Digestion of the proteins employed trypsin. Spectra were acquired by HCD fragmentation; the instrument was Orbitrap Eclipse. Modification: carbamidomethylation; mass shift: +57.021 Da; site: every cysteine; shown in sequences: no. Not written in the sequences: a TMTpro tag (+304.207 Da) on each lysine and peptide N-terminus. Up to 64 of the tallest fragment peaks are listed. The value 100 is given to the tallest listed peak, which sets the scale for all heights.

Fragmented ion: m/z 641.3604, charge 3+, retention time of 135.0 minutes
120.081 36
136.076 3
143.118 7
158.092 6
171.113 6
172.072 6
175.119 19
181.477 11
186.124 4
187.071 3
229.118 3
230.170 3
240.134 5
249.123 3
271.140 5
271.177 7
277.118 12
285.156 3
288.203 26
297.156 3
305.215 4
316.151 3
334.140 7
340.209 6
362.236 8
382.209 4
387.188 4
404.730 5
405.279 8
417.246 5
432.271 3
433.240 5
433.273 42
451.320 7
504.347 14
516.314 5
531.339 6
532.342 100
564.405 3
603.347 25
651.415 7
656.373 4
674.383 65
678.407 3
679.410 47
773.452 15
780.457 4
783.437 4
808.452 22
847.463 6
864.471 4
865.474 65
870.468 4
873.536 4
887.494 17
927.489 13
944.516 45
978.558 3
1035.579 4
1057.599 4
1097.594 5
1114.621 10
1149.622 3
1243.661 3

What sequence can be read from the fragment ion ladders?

The precursor at m/z 641.3604, charge 3+, has a neutral mass of 1921.059 Da.

We read the y series from the C-terminus, starting from water plus a proton (19.018):
y1 175.119: +156.101 = R
y2 288.203: +113.084 = L/I
y3 417.246: +129.043 = E
y4 516.314: +99.068 = V
y5 603.347: +87.033 = S
y6 674.383: +71.036 = A
y7 773.452: +99.069 = V
y8 887.494: +114.042 = N
y9 944.516: +57.022 = G
y10 1057.599: +113.083 = L/I
y11 1114.621: +57.022 = G
y12 1243.661: +129.040 = E
The last y ion falls 678.41 short of MH+, which corresponds to a gap, not read here

The b series is read from the N-terminus and starts from a proton (1.007):
b1 362.236: +361.229 = G with the terminal +304.21
b2 433.273: +71.037 = A
b3 532.342: +99.069 = V
b4 679.410: +147.068 = F
b5 808.452: +129.042 = E
b6 865.474: +57.022 = G
b7 978.558: +113.084 = L/I
b8 1035.579: +57.021 = G
b9 1149.622: +114.043 = N

The peptide in the match is GAVFEGLGNVASVELR, at 1921.059 Da by calculation. The ladders do not distinguish L from I.

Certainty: secure
Fragment matches: {"175.12": "y1", "288.20": "y2", "417.25": "y3", "516.31": "y4", "603.35": "y5", "674.38": "y6", "773.45": "y7", "887.49": "y8", "944.52": "y9", "1057.60": "y10", "1114.62": "y11", "1243.66": "y12", "362.24": "b1", "433.27": "b2", "532.34": "b3", "679.41": "b4", "808.45": "b5", "865.47": "b6", "978.56": "b7", "1035.58": "b8", "1149.62": "b9", "158.09": "y1-NH3", "271.18": "y2-NH3", "656.37": "y6-H2O", "870.47": "y8-NH3", "927.49": "y9-NH3", "1097.59": "y11-NH3", "847.46": "b6-H2O", "405.28": "a2", "504.35": "a3", "651.42": "a4", "780.46": "a5", "143.12": "internal AV-CO", "171.11": "internal AV", "172.07": "internal GN", "187.07": "internal EG", "229.12": "internal VE", "249.12": "internal FE-CO", "271.14": "internal GNV", "277.12": "internal FE", "285.16": "internal LGN", "316.15": "internal SVE", "334.14": "internal FEG", "387.19": "internal ASVE", "120.08": "imm F", "305.22": "tag ion"}